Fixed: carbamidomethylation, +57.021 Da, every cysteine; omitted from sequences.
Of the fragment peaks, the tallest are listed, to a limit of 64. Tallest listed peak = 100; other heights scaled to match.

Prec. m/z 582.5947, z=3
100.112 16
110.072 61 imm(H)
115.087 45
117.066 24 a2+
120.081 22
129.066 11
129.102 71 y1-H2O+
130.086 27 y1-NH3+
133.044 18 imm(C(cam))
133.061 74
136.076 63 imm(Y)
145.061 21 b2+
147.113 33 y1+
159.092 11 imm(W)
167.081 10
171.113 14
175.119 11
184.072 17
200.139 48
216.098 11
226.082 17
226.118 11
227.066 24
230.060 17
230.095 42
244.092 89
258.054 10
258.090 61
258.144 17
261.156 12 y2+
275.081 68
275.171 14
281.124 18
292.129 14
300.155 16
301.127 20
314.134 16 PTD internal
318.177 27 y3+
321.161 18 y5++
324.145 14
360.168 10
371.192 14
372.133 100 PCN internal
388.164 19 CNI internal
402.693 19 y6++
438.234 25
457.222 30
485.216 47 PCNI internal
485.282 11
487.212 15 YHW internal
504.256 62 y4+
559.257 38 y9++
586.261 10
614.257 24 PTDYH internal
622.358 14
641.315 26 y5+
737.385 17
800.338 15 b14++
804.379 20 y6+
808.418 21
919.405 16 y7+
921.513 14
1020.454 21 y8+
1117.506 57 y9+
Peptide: GSPCNIPTDYHWGNK [very strong]
Precursor error: -0.3 ppm
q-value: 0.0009
Species: Arabidopsis thaliana
Observed mass: 1744.762 Da

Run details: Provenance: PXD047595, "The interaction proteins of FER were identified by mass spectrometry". Sampled organism(s): Arabidopsis thaliana. The proteins underwent trypsin digestion. Measured on Q Exactive Plus (HCD).